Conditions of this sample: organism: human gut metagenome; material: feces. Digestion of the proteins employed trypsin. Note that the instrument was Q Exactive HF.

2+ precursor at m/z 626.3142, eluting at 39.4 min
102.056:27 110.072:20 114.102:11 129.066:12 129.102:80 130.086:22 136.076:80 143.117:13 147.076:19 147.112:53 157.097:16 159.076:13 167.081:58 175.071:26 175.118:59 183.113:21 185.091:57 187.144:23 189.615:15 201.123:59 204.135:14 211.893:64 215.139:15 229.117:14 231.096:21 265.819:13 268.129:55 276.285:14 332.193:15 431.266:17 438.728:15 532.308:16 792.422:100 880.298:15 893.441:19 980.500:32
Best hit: SSPSTPYTVNAK (99%)
Modifications: none | Molecular formula: C54H86N14O20 | Monoisotopic mass: 1250.6143 Da | Mass error: -0.3 ppm | Bonds covered: 7 of 11 | Observed mass: 1250.614 Da | Specificity: one end was not made by the enzyme
Labelled peaks: 129.10 y1-H2O | 130.09 y1-NH3 | 136.08 immonium Y | 147.08 a2 | 147.11 y1 | 157.10 SP-CO internal | 167.08 SP-H2O internal | 175.07 b2 | 185.09 SP internal | 201.12 y2-NH3 | 332.19 y3 | 431.27 y4 | 438.73 y8-NH3 2+ | 532.31 y5 | 792.42 y7 | 980.50 y9